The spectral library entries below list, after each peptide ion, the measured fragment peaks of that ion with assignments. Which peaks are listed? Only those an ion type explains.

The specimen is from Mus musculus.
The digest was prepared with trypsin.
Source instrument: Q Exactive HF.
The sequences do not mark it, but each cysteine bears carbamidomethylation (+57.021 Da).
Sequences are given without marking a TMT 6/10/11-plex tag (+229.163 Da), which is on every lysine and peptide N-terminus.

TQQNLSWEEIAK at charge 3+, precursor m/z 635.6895
pk 102.055 8 (E immonium)
pk 159.092 83 (W immonium)
pk 230.170 52 (whole tag)
pk 241.082 8 (internal EE-H2O)
pk 246.124 9 (internal SW-CO)
pk 259.093 9 (internal EE)
pk 274.119 11 (internal SW)
pk 316.130 7 (internal WE)
pk 331.218 14 (b1)
pk 376.276 68 (y1)
pk 447.313 100 (y2)
pk 459.277 26 (b2)
pk 559.341 7 (a3)
pk 560.397 34 (y3)
pk 587.336 38 (b3)
pk 673.384 11 (a4)
pk 689.440 22 (y4)
pk 701.379 67 (b4)
pk 786.469 16 (a5)
pk 814.463 30 (b5)
pk 818.483 11 (y5)
pk 873.501 7 (a6)
pk 883.485 33 (b6-H2O)
pk 901.496 34 (b6)
pk 1004.566 6 (y6)
Confidence in the match: very high, 99%

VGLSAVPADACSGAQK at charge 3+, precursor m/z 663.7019
pk 101.072 6 (Q immonium)
pk 133.043 11 (C(cam) immonium)
pk 141.102 13 (internal PA-CO)
pk 145.061 4 (internal SG)
pk 169.097 15 (internal PA)
pk 230.171 70 (whole tag)
pk 284.125 61 (internal PAD)
pk 301.244 8 (a1)
pk 329.239 13 (b1)
pk 355.162 15 (internal PADA)
pk 376.276 52 (y1)
pk 386.261 12 (b2)
pk 471.350 7 (a3)
pk 487.308 12 (y2-NH3)
pk 499.345 18 (b3)
pk 504.335 31 (y2)
pk 558.384 5 (a4)
pk 568.367 16 (b4-H2O)
pk 575.373 13 (y3)
pk 586.377 51 (b4)
pk 629.420 22 (a5)
pk 632.394 30 (y4)
pk 639.404 15 (b5-H2O)
pk 657.415 100 (b5)
pk 719.427 28 (y5)
pk 728.489 17 (a6)
pk 756.483 65 (b6)
pk 879.456 11 (y6)
pk 950.497 5 (y7)
pk 1039.601 7 (b9)
Confidence in the match: very high, 99%

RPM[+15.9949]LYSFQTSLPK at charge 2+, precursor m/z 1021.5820
pk 112.088 4 (R-NH3 immonium)
pk 230.171 58 (whole tag)
pk 376.276 14 (y1)
pk 386.272 21 (b1)
pk 473.329 100 (y2)
pk 586.414 8 (y3)
pk 673.445 6 (y4)
pk 774.494 4 (y5)
pk 989.582 22 (prec-CH4SO++)
pk 990.083 49 (prec-CH4SO++ iso1)
pk 1049.623 5 (y7)
pk 1392.751 4 (b10-CH4SO)
Confidence in the match: very high, 99%

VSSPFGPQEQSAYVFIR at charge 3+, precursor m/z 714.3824
pk 101.072 22 (Q immonium)
pk 120.081 23 (F immonium)
pk 136.076 39 (Y immonium)
pk 155.082 22 (internal GP)
pk 175.119 45 (y1)
pk 226.119 38 (internal PQ)
pk 230.171 62 (whole tag)
pk 240.098 10 (internal QE-H2O)
pk 258.109 9 (internal QE)
pk 271.177 11 (y2-NH3)
pk 283.140 11 (internal GPQ)
pk 288.203 10 (y2)
pk 301.244 24 (a1)
pk 322.140 16 (internal SAY)
pk 329.239 35 (b1)
pk 355.161 14 (internal PQE)
pk 416.271 37 (b2)
pk 418.246 15 (y3-NH3)
pk 435.272 21 (y3)
pk 475.309 22 (a3)
pk 485.293 41 (b3-H2O)
pk 503.303 100 (b3)
pk 534.341 16 (y4)
pk 697.405 25 (y5)
pk 719.431 53 (a5)
pk 747.425 59 (b5)
pk 768.442 25 (y6)
pk 776.452 11 (a6)
pk 804.447 80 (b6)
pk 855.474 48 (y7)
pk 966.508 11 (y8-NH3)
pk 983.533 28 (y8)
pk 1112.576 23 (y9)
pk 1223.611 11 (y10-NH3)
Confidence in the match: very high, 99%

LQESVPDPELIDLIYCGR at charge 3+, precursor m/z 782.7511
pk 102.056 12 (E immonium)
pk 136.076 14 (Y immonium)
pk 158.093 11 (y1-NH3)
pk 175.119 24 (y1)
pk 185.093 12 (internal PD-CO)
pk 199.108 29 (internal PE-CO)
pk 213.087 36 (internal PD)
pk 227.103 69 (internal PE)
pk 229.119 15 (internal ID)
pk 230.171 57 (whole tag)
pk 232.141 10 (y2)
pk 340.187 27 (internal PEL)
pk 342.203 20 (internal LID)
pk 343.254 25 (b1)
pk 375.145 15 (y3-NH3)
pk 392.171 12 (y3)
pk 439.183 21 (internal PDPE)
pk 471.314 23 (b2)
pk 555.235 42 (y4)
pk 572.361 10 (a3)
pk 600.356 45 (b3)
pk 659.395 16 (a4)
pk 668.320 32 (y5)
pk 669.378 32 (b4-H2O)
pk 687.389 100 (b4)
pk 758.463 29 (a5)
pk 768.447 23 (b5-H2O)
pk 786.458 69 (b5)
pk 896.431 44 (y7)
pk 998.537 45 (b7)
pk 1009.516 25 (y8)
pk 1122.600 11 (y9)
pk 1224.632 11 (b9)
pk 1348.692 10 (y11)
Confidence in the match: very high, 99%

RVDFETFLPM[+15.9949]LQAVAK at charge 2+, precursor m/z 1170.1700
pk 101.072 6 (Q immonium)
pk 120.081 23 (F immonium)
pk 230.170 100 (whole tag)
pk 376.276 48 (y1)
pk 386.272 11 (b1)
pk 447.314 35 (y2)
pk 546.382 15 (y3)
pk 583.340 14 (b3-NH3)
pk 600.368 34 (b3)
pk 617.420 13 (y4)
pk 619.345 10 (b8++)
pk 745.478 7 (y5)
pk 859.453 7 (b5-NH3)
pk 876.478 10 (b5)
pk 960.504 6 (b6-NH3)
pk 1038.655 18 (y8-CH4SO)
pk 1096.601 19 (a7)
pk 1107.570 8 (b7-NH3)
pk 1124.596 7 (b7)
pk 1138.167 28 (prec-CH4SO++)
pk 1209.687 15 (a8)
pk 1220.658 8 (b8-NH3)
pk 1237.681 11 (b8)
Confidence in the match: very high, 99%